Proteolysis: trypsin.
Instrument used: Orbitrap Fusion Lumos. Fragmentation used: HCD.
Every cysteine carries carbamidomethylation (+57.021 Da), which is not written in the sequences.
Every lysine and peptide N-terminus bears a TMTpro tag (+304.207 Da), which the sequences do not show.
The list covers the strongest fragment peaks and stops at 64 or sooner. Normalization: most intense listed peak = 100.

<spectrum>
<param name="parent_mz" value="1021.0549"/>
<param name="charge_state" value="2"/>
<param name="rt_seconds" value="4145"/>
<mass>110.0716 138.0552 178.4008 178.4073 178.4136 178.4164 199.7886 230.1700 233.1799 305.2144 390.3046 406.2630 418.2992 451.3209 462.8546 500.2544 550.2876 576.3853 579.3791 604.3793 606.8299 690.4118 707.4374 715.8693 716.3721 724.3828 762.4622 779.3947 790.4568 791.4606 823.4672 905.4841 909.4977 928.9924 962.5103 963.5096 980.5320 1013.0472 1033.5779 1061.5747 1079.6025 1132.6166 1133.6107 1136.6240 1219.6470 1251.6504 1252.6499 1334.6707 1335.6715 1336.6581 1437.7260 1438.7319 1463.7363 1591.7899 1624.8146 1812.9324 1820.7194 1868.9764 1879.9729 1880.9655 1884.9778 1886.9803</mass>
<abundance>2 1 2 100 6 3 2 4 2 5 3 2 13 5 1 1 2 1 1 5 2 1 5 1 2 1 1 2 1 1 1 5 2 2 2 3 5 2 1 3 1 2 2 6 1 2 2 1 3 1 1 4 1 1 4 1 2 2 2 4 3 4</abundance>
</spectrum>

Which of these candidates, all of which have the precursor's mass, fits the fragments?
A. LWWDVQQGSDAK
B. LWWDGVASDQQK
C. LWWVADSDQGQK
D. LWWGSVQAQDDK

Candidate B. b and y ions matched to peaks: 10 for A, 18 for B, 7 for C and 7 for D.

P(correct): 99%
Peak annotations:
305.21: whole tag
390.30: a1+
418.30: b1+
451.32: y1+
576.39: a2+
579.38: y2+
604.38: b2+
690.41: y3-NH3+
707.44: y3+
762.46: a3+
790.46: b3+
905.48: b4+
909.50: y5+
962.51: b5+
963.51: y6-NH3+
980.53: y6+
1033.58: a6+
1061.57: b6+
1079.60: y7+
1132.62: b7+
1133.61: b7+ 13C
1136.62: y8+
1219.65: b8+
1251.65: y9+
1252.65: y9+ 13C
1334.67: b9+
1437.73: y10+